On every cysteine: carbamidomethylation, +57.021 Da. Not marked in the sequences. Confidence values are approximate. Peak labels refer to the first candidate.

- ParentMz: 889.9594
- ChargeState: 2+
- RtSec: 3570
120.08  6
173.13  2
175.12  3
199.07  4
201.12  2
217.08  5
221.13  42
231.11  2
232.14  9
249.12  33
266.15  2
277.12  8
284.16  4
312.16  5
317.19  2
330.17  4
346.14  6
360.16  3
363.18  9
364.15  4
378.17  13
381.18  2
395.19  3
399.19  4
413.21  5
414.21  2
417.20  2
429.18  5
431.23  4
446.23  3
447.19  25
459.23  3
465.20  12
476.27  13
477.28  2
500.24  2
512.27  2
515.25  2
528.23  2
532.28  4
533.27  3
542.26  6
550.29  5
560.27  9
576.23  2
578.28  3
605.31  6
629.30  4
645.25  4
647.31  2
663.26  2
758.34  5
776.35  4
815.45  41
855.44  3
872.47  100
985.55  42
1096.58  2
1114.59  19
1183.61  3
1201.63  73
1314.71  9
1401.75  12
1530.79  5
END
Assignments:
175.12 y_1
232.14 y_2
363.18 y_3
476.27 y_4
605.31 y_5
815.45 y_7
872.47 y_8
985.55 y_9
1114.59 y_10
1201.63 y_11
1314.71 y_12
1401.75 y_13
1530.79 y_14
249.12 b_2
378.17 b_3
465.20 b_4
578.28 b_5
855.44 y_8-NH3
1096.58 y_10-H2O
1183.61 y_11-H2O
231.11 b_2-H2O
360.16 b_3-H2O
447.19 b_4-H2O
560.27 b_5-H2O
647.31 b_6-H2O
776.35 b_7-H2O
221.13 a_2
550.29 a_5
173.13 SI-CO internal
199.07 ES-H2O internal
201.12 SI internal
217.08 ES internal
277.12 FE internal
312.16 ESI-H2O internal
330.17 ESI internal
346.14 FES-H2O internal
364.15 FES internal
417.20 ESIS internal
120.08 imm(F)
ID: TFESISELGPLELMGR (prob. 99%)
Modified residues: none; Theoretical neutral mass: 1777.8920 Da; Error: +6.9 ppm; Backbone bonds with an ion: 13 of 15; Organism: Homo sapiens; Measured neutral mass: 1777.904 Da; Order not shown by the fragments: T1-F2, P10-L11

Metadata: Species of origin: Homo sapiens. Fragmentation used: HCD.